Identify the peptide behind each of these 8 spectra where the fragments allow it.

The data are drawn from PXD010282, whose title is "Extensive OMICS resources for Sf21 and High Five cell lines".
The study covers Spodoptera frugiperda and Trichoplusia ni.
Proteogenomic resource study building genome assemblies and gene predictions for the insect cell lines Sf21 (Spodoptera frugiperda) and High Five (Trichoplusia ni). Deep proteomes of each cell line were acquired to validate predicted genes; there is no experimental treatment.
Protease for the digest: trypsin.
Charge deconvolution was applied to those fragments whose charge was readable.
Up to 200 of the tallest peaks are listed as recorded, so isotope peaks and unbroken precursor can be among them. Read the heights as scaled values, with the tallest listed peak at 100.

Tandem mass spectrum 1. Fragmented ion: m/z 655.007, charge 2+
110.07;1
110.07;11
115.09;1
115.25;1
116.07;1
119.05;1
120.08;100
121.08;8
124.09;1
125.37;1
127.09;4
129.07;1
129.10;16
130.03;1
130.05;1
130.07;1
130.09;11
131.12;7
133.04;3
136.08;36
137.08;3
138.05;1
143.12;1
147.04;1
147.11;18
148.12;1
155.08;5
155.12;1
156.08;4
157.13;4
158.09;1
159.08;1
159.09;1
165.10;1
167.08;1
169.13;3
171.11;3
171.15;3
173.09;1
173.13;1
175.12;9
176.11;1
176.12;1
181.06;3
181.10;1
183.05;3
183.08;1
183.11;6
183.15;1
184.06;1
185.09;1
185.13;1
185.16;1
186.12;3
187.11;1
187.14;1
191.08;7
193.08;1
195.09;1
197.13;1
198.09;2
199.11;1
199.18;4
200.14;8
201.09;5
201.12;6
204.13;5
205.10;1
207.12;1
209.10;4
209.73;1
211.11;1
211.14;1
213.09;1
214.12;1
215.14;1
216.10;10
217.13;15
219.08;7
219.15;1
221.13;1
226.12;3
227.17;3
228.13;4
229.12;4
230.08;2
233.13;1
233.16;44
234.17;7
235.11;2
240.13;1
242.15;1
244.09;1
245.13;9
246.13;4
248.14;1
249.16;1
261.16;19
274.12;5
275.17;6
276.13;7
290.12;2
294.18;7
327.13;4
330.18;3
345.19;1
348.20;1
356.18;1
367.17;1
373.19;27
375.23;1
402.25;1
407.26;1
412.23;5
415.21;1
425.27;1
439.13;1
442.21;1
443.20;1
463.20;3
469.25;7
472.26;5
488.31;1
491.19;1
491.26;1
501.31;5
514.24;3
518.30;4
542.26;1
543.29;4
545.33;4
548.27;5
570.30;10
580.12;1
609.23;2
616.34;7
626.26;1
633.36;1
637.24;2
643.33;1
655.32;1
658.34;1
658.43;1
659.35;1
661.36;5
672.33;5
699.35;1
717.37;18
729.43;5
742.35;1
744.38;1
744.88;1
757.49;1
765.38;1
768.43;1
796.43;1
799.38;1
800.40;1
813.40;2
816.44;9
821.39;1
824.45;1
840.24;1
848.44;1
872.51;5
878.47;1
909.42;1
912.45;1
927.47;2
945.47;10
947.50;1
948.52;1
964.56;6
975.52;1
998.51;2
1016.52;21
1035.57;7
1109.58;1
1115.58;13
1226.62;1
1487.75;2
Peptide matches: unassigned
Neutral mass: 1307.999 Da

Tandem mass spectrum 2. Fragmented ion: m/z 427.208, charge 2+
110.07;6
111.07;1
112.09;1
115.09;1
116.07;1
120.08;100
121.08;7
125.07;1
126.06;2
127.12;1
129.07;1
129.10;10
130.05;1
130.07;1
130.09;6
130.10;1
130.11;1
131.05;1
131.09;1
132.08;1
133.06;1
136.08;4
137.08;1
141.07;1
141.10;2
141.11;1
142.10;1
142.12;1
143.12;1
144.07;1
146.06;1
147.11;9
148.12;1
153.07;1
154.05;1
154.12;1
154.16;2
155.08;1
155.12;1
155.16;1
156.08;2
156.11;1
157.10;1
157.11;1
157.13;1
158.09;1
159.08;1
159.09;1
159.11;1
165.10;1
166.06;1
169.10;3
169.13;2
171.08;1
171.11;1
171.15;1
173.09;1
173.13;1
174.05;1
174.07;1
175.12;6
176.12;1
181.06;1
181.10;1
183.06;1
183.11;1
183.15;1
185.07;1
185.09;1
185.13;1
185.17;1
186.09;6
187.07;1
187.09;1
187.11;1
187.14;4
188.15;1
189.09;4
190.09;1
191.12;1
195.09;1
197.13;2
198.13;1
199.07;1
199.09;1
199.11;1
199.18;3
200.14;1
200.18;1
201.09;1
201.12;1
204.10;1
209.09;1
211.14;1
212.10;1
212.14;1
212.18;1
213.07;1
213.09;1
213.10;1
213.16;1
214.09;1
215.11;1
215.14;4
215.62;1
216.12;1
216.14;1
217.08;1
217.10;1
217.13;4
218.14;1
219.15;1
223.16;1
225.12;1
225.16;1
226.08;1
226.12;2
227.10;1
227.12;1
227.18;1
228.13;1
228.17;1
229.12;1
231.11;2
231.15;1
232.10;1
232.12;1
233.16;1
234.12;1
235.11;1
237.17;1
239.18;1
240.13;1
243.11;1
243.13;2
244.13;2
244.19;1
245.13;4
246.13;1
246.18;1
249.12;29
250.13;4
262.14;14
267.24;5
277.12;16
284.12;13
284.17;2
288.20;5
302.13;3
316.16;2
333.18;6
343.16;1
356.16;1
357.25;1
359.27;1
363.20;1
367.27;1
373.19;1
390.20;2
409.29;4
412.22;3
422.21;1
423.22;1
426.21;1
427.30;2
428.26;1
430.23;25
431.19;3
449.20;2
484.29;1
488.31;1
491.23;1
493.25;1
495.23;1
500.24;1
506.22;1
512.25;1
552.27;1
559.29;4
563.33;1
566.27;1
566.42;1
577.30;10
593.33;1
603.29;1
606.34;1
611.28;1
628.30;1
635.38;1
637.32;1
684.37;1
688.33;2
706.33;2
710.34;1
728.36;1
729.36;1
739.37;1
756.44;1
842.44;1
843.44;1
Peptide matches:
  FEFPADK	0.95
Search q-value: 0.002
Neutral mass: 852.401 Da
Residues whose order the peaks leave open: none
Annotated peaks: 147.11 y1 | 262.14 y2 | 333.18 y3 | 430.23 y4 | 215.62 y4^2 | 577.30 y5 | 706.33 y6 | 277.12 b2 | 129.10 y1-H2O | 130.09 y1-NH3 | 244.13 y2-H2O | 412.22 y4-H2O | 559.29 y5-H2O | 688.33 y6-H2O | 249.12 a2 | 141.10 PA-CO internal | 159.08 AD-CO internal | 169.10 PA internal | 187.07 AD internal | 217.13 FP-CO internal | 245.13 FP internal | 284.12 PAD internal | 316.16 FPA internal | 431.19 FPAD internal | 120.08 imm. F | 121.08 imm. F 13C | 148.12 y1 13C | 216.12 y4^2 13C | 218.14 FP-CO internal 13C | 246.13 FP internal 13C | 250.13 a2 13C

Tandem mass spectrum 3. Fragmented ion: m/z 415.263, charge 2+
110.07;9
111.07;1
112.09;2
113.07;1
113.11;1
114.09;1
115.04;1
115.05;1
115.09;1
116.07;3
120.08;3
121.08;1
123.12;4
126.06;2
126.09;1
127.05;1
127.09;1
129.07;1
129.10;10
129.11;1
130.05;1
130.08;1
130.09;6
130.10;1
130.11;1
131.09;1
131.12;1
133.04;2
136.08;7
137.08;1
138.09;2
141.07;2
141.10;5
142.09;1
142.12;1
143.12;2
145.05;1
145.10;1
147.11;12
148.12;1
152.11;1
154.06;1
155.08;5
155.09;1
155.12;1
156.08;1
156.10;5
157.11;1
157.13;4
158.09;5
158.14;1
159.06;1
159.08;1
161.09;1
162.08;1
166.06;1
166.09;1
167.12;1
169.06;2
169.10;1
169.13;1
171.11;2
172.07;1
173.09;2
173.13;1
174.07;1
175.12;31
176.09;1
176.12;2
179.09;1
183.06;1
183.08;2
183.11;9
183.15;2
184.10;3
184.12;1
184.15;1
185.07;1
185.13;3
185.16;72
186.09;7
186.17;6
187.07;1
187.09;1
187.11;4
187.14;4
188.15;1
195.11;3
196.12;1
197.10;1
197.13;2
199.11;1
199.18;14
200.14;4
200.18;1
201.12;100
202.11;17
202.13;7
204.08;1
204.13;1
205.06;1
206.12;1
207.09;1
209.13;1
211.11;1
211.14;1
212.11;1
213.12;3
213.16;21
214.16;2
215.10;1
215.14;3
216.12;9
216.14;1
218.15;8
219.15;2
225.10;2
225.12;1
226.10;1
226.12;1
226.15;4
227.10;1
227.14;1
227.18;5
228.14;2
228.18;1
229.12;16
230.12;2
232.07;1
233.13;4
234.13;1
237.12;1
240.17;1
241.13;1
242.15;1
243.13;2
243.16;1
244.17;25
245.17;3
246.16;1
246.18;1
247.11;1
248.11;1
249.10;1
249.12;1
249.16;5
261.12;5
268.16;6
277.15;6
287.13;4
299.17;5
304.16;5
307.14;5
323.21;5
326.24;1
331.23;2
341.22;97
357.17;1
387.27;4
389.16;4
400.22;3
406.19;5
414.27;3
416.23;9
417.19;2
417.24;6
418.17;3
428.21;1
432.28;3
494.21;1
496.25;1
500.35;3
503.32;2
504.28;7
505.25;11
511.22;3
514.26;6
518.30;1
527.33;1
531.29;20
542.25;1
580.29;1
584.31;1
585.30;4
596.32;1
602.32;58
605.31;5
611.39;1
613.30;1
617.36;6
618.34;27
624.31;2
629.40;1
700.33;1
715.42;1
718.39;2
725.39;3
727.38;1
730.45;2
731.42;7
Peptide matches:
  VIIYPPK	0.90
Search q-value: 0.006
Neutral mass: 828.511 Da
Residues whose order the peaks leave open: none
Annotated peaks: 147.11 y1 | 244.17 y2 | 341.22 y3 | 504.28 y4 | 730.45 y6 | 213.16 b2 | 326.24 b3 | 129.10 y1-H2O | 130.09 y1-NH3 | 226.15 y2-H2O | 227.14 y2-NH3 | 323.21 y3-H2O | 185.16 a2 | 136.08 imm. Y | 131.09 y1-NH3 13C | 137.08 imm. Y 13C | 148.12 y1 13C | 186.17 a2 13C | 214.16 b2 13C | 245.17 y2 13C

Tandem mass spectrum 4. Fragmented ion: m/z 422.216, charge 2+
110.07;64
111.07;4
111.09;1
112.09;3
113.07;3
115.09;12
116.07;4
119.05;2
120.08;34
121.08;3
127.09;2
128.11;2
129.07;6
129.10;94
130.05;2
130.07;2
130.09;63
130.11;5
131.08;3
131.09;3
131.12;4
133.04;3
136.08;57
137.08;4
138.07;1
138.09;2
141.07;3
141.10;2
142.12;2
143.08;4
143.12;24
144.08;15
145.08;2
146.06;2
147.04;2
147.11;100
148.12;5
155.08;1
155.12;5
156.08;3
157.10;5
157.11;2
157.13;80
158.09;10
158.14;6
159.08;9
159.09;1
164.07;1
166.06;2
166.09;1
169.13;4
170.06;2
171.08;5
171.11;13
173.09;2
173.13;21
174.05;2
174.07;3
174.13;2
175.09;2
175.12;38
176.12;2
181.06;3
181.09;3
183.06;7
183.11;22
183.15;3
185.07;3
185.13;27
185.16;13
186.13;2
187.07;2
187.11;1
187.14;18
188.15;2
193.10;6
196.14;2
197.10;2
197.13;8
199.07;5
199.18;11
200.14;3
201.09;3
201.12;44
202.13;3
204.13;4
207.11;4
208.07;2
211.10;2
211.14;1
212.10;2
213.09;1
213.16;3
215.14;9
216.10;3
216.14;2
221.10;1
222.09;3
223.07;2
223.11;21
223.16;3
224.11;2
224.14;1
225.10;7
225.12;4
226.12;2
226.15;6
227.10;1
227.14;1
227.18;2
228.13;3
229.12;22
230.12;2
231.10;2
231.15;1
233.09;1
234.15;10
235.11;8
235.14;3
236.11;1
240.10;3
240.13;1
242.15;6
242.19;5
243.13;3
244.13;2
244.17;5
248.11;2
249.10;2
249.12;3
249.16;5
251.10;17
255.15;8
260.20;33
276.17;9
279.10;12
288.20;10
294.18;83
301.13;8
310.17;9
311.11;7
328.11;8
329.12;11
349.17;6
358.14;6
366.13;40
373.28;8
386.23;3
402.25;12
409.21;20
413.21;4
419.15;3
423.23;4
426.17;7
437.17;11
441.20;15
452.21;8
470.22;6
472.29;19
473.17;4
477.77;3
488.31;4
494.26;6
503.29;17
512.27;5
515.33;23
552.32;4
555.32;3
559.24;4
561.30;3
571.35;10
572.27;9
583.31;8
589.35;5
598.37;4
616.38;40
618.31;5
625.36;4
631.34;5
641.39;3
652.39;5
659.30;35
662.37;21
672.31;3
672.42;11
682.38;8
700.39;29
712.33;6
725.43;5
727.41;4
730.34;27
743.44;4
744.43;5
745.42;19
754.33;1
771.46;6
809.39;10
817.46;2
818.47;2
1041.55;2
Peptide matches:
  LASYDFK	0.95
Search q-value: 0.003
Neutral mass: 842.417 Da
Residues whose order the peaks leave open: none
Annotated peaks: 147.11 y1 | 294.18 y2 | 409.21 y3 | 572.27 y4 | 659.30 y5 | 730.34 y6 | 185.13 b2 | 129.10 y1-H2O | 130.09 y1-NH3 | 276.17 y2-H2O | 712.33 y6-H2O | 157.13 a2 | 244.17 a3 | 413.21 parent-H2O^2 | 366.13 SYD internal | 437.17 ASYD internal | 120.08 imm. F | 136.08 imm. Y | 121.08 imm. F 13C | 131.09 y1-NH3 13C | 137.08 imm. Y 13C | 148.12 y1 13C | 158.14 a2 13C | 186.13 b2 13C

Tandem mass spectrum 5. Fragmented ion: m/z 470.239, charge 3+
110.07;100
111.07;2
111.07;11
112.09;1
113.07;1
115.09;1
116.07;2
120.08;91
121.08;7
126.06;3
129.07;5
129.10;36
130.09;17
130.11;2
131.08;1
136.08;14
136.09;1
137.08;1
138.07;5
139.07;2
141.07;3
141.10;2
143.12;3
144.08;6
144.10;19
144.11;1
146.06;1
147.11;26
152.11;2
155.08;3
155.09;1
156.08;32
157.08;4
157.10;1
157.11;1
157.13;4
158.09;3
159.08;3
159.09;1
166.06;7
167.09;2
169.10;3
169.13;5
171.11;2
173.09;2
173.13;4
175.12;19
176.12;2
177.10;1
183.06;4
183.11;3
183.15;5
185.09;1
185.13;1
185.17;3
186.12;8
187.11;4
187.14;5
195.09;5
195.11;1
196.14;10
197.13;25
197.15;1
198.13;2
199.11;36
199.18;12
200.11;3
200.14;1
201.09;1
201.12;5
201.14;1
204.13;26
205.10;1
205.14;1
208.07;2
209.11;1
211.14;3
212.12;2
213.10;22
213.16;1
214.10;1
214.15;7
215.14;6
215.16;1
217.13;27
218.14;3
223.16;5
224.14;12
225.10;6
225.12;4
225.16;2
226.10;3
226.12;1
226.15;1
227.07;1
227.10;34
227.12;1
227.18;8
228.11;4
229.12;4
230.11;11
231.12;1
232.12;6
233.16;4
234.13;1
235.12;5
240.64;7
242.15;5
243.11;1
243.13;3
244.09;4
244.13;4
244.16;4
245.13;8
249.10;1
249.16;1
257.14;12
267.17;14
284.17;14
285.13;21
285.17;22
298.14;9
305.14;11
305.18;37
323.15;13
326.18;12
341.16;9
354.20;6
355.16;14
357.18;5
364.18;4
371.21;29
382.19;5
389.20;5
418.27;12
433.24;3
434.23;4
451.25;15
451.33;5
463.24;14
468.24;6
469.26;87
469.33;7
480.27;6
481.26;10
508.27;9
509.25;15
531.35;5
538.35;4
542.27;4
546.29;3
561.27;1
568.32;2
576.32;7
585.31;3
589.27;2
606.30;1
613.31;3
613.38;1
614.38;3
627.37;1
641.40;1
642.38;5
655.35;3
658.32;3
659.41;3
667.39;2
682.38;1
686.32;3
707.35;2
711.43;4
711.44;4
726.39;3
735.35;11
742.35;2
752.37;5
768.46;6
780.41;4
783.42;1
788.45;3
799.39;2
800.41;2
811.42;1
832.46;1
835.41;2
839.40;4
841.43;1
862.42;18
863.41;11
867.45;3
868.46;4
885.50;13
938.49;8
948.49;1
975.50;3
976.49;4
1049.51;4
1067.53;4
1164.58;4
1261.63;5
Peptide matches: no confident match
Neutral mass: 1407.695 Da

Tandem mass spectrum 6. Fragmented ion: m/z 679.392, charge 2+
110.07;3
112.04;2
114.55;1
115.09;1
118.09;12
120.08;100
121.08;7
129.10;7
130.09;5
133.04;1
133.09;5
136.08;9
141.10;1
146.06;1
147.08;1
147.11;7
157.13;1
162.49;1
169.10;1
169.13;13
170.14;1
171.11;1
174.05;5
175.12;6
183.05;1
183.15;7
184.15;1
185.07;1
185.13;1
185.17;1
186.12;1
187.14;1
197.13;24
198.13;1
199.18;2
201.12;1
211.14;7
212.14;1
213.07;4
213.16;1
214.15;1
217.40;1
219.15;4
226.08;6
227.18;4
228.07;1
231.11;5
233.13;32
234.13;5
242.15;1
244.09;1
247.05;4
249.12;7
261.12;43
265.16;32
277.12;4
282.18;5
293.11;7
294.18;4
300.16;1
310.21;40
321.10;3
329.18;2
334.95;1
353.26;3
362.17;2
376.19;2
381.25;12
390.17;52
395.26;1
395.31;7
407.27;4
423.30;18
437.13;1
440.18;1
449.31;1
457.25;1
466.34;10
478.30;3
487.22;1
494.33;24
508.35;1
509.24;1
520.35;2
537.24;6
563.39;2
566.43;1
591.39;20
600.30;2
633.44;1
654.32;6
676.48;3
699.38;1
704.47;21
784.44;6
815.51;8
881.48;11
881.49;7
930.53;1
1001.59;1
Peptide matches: no reliable match
Neutral mass: 1356.769 Da

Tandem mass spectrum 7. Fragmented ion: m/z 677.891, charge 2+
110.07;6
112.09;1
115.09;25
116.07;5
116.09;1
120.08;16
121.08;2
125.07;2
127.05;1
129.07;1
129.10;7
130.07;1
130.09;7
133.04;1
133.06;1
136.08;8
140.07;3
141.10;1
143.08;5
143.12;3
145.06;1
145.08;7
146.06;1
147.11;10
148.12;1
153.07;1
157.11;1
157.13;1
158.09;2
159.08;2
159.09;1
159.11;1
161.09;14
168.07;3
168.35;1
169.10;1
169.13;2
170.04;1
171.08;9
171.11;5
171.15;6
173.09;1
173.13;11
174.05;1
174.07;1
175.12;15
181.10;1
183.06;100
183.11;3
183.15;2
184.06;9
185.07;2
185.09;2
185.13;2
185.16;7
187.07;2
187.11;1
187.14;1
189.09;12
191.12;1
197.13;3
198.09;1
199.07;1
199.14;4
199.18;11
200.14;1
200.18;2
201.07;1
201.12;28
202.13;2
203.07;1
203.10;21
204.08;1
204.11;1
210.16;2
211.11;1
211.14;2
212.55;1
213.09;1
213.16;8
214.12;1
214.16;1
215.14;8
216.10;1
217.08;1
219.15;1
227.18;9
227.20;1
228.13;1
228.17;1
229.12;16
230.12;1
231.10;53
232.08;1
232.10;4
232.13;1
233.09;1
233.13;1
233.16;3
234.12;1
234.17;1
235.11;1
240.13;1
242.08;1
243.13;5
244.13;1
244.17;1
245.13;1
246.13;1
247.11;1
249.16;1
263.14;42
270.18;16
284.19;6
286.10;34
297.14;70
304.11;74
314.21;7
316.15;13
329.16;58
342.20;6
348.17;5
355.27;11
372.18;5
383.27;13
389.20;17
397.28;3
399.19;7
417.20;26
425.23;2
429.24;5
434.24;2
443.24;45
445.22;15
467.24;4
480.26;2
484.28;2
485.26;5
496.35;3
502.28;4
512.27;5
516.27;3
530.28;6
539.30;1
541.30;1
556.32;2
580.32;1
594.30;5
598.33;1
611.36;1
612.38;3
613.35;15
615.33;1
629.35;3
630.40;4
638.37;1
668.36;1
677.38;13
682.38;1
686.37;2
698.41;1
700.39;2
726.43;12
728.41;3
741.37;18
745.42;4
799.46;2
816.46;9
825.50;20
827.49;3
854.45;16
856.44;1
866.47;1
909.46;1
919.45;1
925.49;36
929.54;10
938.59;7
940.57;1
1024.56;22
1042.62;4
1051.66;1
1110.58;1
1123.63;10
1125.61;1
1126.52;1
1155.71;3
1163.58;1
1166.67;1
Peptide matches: no confident match
Neutral mass: 1353.767 Da

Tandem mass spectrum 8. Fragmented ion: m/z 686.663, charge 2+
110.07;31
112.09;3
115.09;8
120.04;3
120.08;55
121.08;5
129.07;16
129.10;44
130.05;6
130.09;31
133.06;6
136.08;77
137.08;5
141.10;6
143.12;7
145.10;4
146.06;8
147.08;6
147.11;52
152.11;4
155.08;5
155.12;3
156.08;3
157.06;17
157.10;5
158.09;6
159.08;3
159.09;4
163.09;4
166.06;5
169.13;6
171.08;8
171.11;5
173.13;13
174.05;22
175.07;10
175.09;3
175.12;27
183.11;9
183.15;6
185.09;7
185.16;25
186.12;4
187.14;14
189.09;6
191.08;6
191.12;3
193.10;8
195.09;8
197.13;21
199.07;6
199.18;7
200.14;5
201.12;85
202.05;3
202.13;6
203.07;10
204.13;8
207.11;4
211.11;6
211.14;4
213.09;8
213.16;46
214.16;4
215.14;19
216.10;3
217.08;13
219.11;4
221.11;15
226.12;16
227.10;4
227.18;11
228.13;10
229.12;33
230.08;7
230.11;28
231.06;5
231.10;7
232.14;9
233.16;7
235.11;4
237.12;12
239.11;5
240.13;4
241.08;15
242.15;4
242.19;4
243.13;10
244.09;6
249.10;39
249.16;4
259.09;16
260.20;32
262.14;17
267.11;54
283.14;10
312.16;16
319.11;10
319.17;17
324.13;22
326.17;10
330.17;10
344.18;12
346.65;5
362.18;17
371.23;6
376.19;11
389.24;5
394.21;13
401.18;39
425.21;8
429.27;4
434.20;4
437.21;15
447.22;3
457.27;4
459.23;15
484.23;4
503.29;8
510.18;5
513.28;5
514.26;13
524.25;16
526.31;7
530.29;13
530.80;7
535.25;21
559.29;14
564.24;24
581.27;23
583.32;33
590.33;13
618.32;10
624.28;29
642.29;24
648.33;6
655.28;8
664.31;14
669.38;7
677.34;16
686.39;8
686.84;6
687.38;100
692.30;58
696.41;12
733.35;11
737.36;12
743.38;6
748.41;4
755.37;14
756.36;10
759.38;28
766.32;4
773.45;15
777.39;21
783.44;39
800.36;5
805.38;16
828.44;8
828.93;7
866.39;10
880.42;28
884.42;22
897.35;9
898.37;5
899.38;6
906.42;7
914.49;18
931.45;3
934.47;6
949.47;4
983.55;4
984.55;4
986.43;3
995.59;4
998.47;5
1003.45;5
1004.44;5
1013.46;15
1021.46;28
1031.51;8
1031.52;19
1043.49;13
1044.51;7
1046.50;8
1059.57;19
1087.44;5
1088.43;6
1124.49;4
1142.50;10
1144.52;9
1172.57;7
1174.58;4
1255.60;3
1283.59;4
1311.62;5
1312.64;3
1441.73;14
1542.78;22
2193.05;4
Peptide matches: no confident match
Neutral mass: 1371.311 Da